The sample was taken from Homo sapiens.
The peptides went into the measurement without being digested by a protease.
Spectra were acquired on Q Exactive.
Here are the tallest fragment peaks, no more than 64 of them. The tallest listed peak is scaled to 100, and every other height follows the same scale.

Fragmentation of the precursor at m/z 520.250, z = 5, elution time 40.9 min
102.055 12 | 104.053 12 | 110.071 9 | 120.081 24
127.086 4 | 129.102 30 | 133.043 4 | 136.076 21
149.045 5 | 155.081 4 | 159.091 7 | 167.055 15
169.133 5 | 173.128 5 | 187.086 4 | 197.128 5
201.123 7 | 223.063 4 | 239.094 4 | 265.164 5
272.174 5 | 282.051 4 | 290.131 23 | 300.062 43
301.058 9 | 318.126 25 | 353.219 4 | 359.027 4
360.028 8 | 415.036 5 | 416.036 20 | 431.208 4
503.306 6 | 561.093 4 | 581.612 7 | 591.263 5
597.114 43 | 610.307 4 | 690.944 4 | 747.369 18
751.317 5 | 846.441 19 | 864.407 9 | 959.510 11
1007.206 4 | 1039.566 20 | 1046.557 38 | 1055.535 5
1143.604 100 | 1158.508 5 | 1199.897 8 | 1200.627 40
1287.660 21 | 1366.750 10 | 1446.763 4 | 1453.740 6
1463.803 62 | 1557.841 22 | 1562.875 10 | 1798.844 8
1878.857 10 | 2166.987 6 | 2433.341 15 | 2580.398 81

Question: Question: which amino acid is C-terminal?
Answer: Phenylalanine (F).

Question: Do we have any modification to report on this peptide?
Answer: Yes. Present: carbamidomethylation on C20.

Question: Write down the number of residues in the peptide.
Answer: It has 21 residues.

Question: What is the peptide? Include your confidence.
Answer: MWISKQEYDESGPSIVHRKC[Carbamidomethyl]F (99%)

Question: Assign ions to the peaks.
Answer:
610.307,y_4
747.369,y_5 +H
846.441,y_6 +V
959.510,y_7 +I
1046.557,y_8 +S
1143.604,y_9 +P
1200.627,y_10 +G
1287.660,y_11 +S
2166.987,y_18
318.126,b_2 +MW
431.208,b_3 +I
591.263,b_9^2+
290.131,a_2
127.086,int. GP-CO
155.081,int. GP
173.128,int. IS-CO
201.123,int. IS
102.055,imm. E
104.053,imm. M
110.071,imm. H
120.081,imm. F
133.043,imm. C(cam)
136.076,imm. Y
159.091,imm. W

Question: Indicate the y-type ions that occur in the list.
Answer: y4, y5, y6, y7, y8, y9, y10, y11 and y18.

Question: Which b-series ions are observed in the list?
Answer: b2, b3 and b9.